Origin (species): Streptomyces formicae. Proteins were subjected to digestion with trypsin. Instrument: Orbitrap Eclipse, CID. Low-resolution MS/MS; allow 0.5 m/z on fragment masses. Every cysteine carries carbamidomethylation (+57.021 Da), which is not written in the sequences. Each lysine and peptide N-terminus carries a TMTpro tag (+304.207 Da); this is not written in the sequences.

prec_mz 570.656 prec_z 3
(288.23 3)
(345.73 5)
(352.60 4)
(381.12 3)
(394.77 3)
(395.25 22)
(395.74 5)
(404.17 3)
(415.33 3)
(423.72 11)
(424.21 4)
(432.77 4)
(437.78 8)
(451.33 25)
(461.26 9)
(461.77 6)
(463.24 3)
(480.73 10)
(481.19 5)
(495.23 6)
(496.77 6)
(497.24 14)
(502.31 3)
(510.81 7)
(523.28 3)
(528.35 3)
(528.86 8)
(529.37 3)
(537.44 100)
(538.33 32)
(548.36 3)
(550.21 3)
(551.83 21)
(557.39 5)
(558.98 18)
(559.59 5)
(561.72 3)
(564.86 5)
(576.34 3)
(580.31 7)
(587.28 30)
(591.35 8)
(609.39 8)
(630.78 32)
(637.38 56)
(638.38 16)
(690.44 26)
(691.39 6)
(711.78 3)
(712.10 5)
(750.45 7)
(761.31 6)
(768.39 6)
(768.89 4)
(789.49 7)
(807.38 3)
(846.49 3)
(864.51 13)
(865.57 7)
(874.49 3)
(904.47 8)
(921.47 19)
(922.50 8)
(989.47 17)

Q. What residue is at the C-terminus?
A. R (arginine).

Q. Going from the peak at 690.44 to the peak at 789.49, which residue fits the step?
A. Observed 99.05, residue mass 99.07, matched to valine (V).

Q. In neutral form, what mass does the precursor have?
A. It comes to 1708.946 Da, via (m/z − 1.00728) × 3.

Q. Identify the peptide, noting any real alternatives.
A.
1) ASLNVGNLGEYLR (confidence 0.99)

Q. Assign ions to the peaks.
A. b8^2 = 537.44, y5 = 637.38, b10^2 = 630.78, b4 = 690.44, y3 = 451.33, b5^2 = 395.25, y8 = 921.47, y10-H2O^2 = 558.98, y5 isotope = 638.38, y7 = 864.51, b6^2 or y7-H2O^2 = 423.72, b7^2 = 480.73, y8^2 = 461.26, y8 isotope = 922.50, y4 = 580.31, y6 = 750.45, y7 isotope = 865.57, y9^2 = 510.81, b5 = 789.49, b4 isotope = 691.39, y7^2 = 432.77, b2 = 463.24, b3 = 576.34, y2 = 288.23, a3 = 548.36, b6 = 846.49

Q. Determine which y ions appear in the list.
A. y2, y3, y4, y5, y6, y7, y8 and y9.

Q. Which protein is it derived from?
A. Transcriptional regulator, XRE family (KY5_3755c, A0A291QBD1), residues 2 to 14 (shared; other genes: 1).

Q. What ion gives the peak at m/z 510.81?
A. m/z 510.81 is due to y9^2, that is, the last 9 residues (VGNLGEYLR), charge 2+.